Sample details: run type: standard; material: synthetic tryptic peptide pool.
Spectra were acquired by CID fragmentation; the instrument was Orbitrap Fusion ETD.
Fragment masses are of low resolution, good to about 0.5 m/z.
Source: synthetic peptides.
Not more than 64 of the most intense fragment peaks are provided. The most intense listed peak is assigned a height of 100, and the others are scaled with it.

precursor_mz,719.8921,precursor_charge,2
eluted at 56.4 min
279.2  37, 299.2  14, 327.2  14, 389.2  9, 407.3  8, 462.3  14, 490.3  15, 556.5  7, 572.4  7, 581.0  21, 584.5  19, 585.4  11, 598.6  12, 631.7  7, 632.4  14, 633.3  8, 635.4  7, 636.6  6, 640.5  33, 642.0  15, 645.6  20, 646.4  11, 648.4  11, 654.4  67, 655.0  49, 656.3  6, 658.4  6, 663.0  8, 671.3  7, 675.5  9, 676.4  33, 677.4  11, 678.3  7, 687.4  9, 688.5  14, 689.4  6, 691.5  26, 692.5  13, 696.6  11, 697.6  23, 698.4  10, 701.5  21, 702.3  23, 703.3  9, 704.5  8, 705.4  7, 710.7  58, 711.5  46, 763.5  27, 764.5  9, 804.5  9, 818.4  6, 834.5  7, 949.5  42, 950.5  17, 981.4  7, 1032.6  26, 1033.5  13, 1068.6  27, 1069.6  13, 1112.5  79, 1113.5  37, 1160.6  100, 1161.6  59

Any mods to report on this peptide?
No, none to report.

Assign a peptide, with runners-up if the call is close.
GVGIYWKDLQFL
Reliability: secure
Other possibilities: none

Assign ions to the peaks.
m/z 1160.6: b10
m/z 1112.5: y8
m/z 654.4: b11++
m/z 1161.6: b10 isotope
m/z 710.7: prec-H2O++
m/z 949.5: y7
m/z 279.2: y2
m/z 1113.5: y8 isotope
m/z 676.4: b6
m/z 763.5: y6
m/z 1032.6: b9
m/z 691.5: y11++
m/z 581.0: b10++
m/z 950.5: y7 isotope
m/z 490.3: b5
m/z 642.0: y10++
m/z 462.3: a5
m/z 299.2: a4
m/z 327.2: b4
m/z 1033.5: b9 isotope
m/z 677.4: b6 isotope
m/z 648.4: a6
m/z 764.5: y6 isotope
m/z 804.5: b7
m/z 389.2: y3-H2O
m/z 407.3: y3
m/z 635.4: y5
m/z 658.4: b6-H2O

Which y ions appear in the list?
y2, y3, y5, y6, y7, y8, y10 and y11.